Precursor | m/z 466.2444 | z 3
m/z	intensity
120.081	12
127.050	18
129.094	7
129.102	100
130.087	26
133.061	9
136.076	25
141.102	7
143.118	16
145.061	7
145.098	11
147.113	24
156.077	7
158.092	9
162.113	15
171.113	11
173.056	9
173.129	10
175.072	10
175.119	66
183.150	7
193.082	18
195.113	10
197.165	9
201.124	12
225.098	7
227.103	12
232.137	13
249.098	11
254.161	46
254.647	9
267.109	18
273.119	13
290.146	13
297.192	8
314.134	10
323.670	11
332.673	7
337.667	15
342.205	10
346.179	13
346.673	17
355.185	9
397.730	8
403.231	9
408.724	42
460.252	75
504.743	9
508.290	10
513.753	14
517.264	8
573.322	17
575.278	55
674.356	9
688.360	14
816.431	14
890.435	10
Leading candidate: KIEHSNLDGLDR
Chance of being right: 0.99
Other candidates: none close
Calculated monoisotopic mass: 1395.7106 Da
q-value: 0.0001
Species: Mus musculus
Measured neutral mass: 1395.711 Da
Cleavage: one end was not made by the enzyme
Fragment annotation:
y1-NH3+	158.092
y1+	175.119
b4++	254.647
y2-NH3+	273.119
y2+	290.146
b6-H2O++	346.179
b6-NH3++	346.673
b6++	355.185
y3+	403.231
y4+	460.252
y9-H2O++	504.743
b4+	508.290
y9++	513.753
y5+	575.278
y6+	688.360

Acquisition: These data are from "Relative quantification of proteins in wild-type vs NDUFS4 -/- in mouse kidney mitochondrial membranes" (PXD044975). organism=Mus musculus. The sample: material: kidney mitochondrial membranes; genotype: Ndufs4 knockout (-/-); health: Leigh syndrome model; time: age 4-5 weeks. The enzyme used for digestion was trypsin. Data were collected with HCD fragmentation on Q Exactive HF.